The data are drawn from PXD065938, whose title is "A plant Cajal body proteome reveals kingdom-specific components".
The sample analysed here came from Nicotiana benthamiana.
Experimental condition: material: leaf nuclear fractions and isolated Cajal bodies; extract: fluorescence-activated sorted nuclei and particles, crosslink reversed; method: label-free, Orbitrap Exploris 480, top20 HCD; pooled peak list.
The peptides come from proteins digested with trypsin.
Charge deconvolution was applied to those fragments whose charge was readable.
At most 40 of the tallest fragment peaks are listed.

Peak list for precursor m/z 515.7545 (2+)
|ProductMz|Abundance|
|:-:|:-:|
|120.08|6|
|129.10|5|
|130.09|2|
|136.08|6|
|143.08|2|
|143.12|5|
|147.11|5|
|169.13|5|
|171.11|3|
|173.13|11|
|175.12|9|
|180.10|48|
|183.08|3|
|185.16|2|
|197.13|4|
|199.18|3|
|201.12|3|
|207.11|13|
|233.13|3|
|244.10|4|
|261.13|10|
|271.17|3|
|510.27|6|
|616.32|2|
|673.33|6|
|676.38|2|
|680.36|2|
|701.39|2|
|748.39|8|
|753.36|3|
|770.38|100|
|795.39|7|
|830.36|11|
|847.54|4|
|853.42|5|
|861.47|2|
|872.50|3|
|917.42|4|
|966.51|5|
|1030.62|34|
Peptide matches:
#1 IM(ox)PYSTFR (0.99)
Modifications: oxidation on M2 | Elemental formula: C47H71N11O13S | Calculated mass: 1029.4954 Da | Mass error: -0.9 ppm | Share of listed intensity explained: 45% | Bonds covered: 5 of 7 | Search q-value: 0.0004 | Measured neutral mass: 1029.494 Da | Order not shown by the fragments: S5-F7
Identified fragments: 770.38 y6, 261.13 b2, 175.12 y1, 136.08 immonium Y, 120.08 immonium F, 510.27 y4, 673.33 y5, 853.42 y7-CH4SO, 917.42 y7, 197.13 b2-CH4SO, 753.36 y6-NH3, 233.13 a2